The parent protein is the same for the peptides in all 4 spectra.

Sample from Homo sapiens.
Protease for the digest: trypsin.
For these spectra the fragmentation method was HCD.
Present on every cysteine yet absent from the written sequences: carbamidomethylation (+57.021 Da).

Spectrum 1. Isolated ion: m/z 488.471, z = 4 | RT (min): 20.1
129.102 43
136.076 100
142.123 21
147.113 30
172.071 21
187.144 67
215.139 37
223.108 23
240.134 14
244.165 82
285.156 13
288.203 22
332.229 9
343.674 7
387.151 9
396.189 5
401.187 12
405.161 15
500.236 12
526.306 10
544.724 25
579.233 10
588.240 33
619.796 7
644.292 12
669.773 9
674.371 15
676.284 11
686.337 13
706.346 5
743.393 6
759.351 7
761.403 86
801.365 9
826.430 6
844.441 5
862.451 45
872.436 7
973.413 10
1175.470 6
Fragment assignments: 147.113 -> y(1) +K, 332.229 -> y(3) +GK, 686.337 -> y(6) +CGH, 343.674 -> y(6)++, 801.365 -> y(7) +D, 401.187 -> y(7)++, 973.413 -> y(9) +GD, 544.724 -> y(10)++ +D, 1175.470 -> y(11) +S, 588.240 -> y(11)++, 669.773 -> y(12)++ +Y, 172.071 -> b(2) +GN, 285.156 -> b(3) +I, 129.102 -> y(1)-H2O, 579.233 -> y(11)-H2O++, 396.189 -> b(4)-NH3, 136.076 -> imm. Y
Match: GNIQLSYSDGDDCGHGKK
How sure: almost certain
Next best: none

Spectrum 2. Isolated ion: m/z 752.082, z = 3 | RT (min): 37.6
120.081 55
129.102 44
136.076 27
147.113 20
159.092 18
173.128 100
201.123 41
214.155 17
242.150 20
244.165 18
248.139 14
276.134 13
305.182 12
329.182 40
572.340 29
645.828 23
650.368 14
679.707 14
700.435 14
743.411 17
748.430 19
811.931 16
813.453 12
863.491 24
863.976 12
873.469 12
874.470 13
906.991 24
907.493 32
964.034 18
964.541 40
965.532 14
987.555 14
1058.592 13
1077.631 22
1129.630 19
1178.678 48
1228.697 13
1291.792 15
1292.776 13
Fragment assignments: 147.113 -> y(1) +K, 305.182 -> y(3) +SA, 572.340 -> y(6) +GPL, 700.435 -> y(7) +K, 863.491 -> y(8) +Y, 964.541 -> y(9) +T, 1077.631 -> y(10) +L, 1178.678 -> y(11) +T, 748.430 -> y(14)++ +GFI, 906.991 -> y(17)++ +STE, 201.123 -> b(2) +SL, 329.182 -> b(3) +Q, 129.102 -> y(1)-H2O, 173.128 -> a(2), 214.155 -> LQ-CO internal, 242.150 -> LQ internal, 120.081 -> imm. F, 136.076 -> imm. Y, 907.493 -> y(17)++ isotope
Match: SLQLSTEGFITLTYKGPLSAK
How sure: almost certain
Next best: none

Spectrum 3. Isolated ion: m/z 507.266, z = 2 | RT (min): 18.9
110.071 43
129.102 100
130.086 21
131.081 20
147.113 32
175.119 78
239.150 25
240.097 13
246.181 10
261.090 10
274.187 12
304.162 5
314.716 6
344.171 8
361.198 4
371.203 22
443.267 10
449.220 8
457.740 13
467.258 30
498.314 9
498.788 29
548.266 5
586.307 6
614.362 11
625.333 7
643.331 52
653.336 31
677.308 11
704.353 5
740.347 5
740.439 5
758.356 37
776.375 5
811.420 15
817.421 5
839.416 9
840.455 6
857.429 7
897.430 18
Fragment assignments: 175.119 -> y(1) +R, 361.198 -> y(2) +W, 586.307 -> y(4) +PQ, 643.331 -> y(5) +G, 758.356 -> y(6) +D, 371.203 -> b(3) +VRD, 653.336 -> b(6) +GPQ, 839.416 -> b(7) +W, 344.171 -> y(2)-NH3, 740.347 -> y(6)-H2O, 897.430 -> y(7)-NH3, 449.220 -> y(7)-NH3++, 239.150 -> b(2)-NH3, 811.420 -> a(7)
Match: VRDGPQWR
How sure: almost certain
Next best: none

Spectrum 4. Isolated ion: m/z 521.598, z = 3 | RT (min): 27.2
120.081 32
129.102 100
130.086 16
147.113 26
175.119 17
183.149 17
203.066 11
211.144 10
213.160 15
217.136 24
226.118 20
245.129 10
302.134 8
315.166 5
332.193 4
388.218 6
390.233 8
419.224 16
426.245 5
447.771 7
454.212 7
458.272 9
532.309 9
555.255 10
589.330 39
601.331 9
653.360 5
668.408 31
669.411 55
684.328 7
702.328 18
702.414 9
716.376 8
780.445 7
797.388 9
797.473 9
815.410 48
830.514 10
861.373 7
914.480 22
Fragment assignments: 147.113 -> y(1) +K, 332.193 -> y(3) +NA, 419.224 -> y(4) +S, 532.309 -> y(5) +L, 589.330 -> y(6) +G, 702.414 -> y(7) +L, 203.066 -> b(2) +SD, 861.373 -> b(7), 129.102 -> y(1)-H2O, 130.086 -> y(1)-NH3, 315.166 -> y(3)-NH3
Match: SDEKTWNLGLSNAK
How sure: almost certain
Next best: none

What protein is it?
Cation-independent mannose-6-phosphate receptor (IGF2R, P11717).